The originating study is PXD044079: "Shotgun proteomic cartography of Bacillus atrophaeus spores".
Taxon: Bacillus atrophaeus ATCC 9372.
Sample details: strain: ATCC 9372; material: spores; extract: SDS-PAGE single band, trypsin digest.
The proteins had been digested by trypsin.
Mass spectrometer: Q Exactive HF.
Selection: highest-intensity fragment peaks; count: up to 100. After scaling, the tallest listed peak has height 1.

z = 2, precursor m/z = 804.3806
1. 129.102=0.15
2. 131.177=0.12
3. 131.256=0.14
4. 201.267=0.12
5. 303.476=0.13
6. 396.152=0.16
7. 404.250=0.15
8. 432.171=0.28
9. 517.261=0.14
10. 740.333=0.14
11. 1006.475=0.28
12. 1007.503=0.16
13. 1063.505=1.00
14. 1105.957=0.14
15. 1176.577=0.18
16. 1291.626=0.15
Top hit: AGSTDIGSWDDVKEK
Assignment confidence: strong
Other contenders: -
Molecular formula: C68H106N18O27; Error: -0.5 ppm; Source protein: Lipoprotein (BATR1942_00845, A0ABM5LTH2); Residues: 266-280; Organism: Bacillus atrophaeus; Neutral mass: 1606.747 Da; Order not fixed by the main ion series: A1-T4, S8-V12, K13-K15
Peak labels:
y1-H2O 129.102
y3 404.250
b5 432.171
y8 1006.475
y9 1063.505
y10 1176.577
y11 1291.626